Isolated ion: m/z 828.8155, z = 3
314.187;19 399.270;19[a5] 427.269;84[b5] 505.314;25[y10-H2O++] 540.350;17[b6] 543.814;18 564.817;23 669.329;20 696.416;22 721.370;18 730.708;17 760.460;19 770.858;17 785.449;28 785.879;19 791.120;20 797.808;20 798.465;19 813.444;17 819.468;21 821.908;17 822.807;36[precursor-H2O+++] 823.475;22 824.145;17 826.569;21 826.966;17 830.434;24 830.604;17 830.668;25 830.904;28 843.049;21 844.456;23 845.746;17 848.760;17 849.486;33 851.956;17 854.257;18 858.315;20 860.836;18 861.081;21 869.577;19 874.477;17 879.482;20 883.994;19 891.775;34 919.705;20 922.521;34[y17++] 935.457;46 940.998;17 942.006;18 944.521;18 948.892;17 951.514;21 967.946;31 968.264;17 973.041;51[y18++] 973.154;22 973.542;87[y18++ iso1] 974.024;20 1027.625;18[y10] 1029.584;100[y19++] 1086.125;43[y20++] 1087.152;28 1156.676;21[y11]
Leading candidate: AGGKILTFDQLALESPKGRGTVLL
Match confidence: 90%
Chemical formula: C112H190N30O33
Mass error: +5.4 ppm
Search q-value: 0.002
Species: Mus musculus
Observed mass: 2483.425 Da
Stretches of unproven order: A1-K4, F8-L13, S15-L24

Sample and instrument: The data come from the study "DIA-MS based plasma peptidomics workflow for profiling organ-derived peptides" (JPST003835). Derived from Mus musculus. Conditions of this sample: material: liver; extract: endogenous peptide extract. Protease treatment was omitted before the peptides were measured. Data were collected on timsTOF HT.